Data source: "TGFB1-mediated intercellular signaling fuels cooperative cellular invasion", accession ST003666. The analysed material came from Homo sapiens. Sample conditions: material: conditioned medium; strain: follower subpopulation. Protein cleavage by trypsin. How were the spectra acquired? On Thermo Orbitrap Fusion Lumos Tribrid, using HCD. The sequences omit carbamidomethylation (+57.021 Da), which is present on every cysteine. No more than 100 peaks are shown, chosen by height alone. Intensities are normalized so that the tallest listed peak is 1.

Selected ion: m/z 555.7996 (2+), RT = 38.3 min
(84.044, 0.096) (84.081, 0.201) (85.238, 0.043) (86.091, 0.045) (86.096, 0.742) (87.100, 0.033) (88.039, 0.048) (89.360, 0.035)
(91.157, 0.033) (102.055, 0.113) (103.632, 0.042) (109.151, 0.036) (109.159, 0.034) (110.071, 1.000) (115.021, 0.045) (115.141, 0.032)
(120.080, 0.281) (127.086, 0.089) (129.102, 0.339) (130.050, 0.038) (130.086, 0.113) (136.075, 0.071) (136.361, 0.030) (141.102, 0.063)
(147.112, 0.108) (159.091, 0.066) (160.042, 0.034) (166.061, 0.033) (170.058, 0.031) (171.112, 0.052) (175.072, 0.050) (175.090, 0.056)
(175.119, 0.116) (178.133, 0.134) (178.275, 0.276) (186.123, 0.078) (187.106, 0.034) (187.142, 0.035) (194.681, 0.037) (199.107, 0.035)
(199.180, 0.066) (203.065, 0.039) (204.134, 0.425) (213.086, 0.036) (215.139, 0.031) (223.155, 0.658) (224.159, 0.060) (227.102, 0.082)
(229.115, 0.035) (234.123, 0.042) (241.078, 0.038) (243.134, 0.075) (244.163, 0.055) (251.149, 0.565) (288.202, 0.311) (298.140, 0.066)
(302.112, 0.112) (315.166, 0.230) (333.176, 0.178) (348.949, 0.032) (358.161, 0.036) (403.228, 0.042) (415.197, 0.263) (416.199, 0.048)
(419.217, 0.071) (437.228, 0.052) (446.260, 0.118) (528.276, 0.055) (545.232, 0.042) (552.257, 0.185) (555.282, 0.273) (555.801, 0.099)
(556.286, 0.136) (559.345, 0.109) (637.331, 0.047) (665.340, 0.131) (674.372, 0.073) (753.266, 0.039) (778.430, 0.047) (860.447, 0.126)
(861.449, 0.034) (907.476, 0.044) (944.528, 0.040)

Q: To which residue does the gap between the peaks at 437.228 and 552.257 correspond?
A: A residue mass of 115.027, that of aspartate (D), matches the observed gap of 115.029.

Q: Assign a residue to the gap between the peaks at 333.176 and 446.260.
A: The residue matching the gap of 113.084 is leucine or isoleucine (L/I), residue mass 113.084.

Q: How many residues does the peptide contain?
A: Length: 9 residues.

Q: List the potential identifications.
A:
* HLWDLLEGK (prob. 99%)

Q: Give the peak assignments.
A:
y(1) 147.112
y(2) 204.134
y(3) 333.176
y(4) 446.260
y(5) 559.345
y(6) 674.372
y(7) 860.447
b(2) 251.149
b(3) 437.228
b(4) 552.257
b(5) 665.340
b(6) 778.430
y(1)-H2O 129.102
y(1)-NH3 130.086
y(2)-H2O 186.123
y(2)-NH3 187.106
y(3)-H2O 315.166
b(3)-H2O 419.217
a(2) 223.155
prec²⁺ 555.801
int. LE-CO 215.139
int. LE 243.134
int. WD 302.112
int. LWD 415.197
E-H2O immonium 84.044
K-NH3 immonium 84.081
L/I immonium 86.096
D immonium 88.039
E immonium 102.055
H immonium 110.071
W immonium 159.091
L/I immonium 13C 87.100
a(2) 13C 224.159
int. LWD 13C 416.199
y(7) 13C 861.449

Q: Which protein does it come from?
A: Caprin-1 (CAPRIN1, Q14444), residues 213 to 221.

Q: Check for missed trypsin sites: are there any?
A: Zero.